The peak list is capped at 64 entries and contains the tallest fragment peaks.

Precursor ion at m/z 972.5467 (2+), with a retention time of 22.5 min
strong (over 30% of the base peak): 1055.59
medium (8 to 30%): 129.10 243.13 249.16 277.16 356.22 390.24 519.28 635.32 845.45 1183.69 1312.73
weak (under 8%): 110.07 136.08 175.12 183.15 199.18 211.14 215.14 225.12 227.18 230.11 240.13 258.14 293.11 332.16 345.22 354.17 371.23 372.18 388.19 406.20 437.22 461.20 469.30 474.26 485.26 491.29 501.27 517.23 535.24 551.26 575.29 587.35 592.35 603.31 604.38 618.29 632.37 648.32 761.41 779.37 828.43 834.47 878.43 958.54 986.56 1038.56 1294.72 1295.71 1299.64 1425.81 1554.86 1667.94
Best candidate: YLLELEKPLPLPAYER
Certainty: 99%
Other possibilities: n/a
Modified residues: none
Elemental formula: C93H146N20O25
Monoisotopic mass: 1943.0768 Da
Matched intensity: 86%
Cleavages seen: 10 of 15
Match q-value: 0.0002
Protein's organism: Vibrio cholerae
Assignments: 175.12 [y1], 635.32 [y5], 845.45 [y7], 958.54 [y8], 1055.59 [y9], 1183.69 [y10], 592.35 [y10^2], 1312.73 [y11], 1425.81 [y12], 1554.86 [y13], 1667.94 [y14], 834.47 [y14^2], 277.16 [b2], 390.24 [b3], 519.28 [b4], 632.37 [b5], 761.41 [b6], 986.56 [b8], 618.29 [y5-NH3], 828.43 [y7-NH3], 1038.56 [y9-NH3], 1294.72 [y11-H2O], 1295.71 [y11-NH3], 501.27 [b4-H2O], 249.16 [a2], 491.29 [a4], 183.15 [internal PL-CO], 199.18 [internal LL-CO], 211.14 [internal PL], 215.14 [internal LE-CO], 225.12 [internal LE-H2O], 227.18 [internal LL], 240.13 [internal EK-H2O], 243.13 [internal LE], 258.14 [internal EK], 293.11 [internal YE], 332.16 [internal PAY], 354.17 [internal ELE-H2O], 356.22 [internal LLE], 371.23 [internal LEK], 372.18 [internal ELE], 461.20 [internal PAYE], 469.30 [internal LLEL], 485.26 [internal LELE], 136.08 [Y immonium]

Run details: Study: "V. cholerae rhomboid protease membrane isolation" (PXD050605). The sample was obtained from Vibrio cholerae O1 biovar El Tor str. N16961. Membrane fractions of Vibrio cholerae wild type, a glpG deletion mutant and an rssP insertion mutant were compared by label-free proteomics. The aim was to find proteins that need the rhomboid proteases GlpG or RssP for membrane localization. Enzyme used for proteolysis: trypsin. For these measurements the instrument was Orbitrap Fusion Lumos.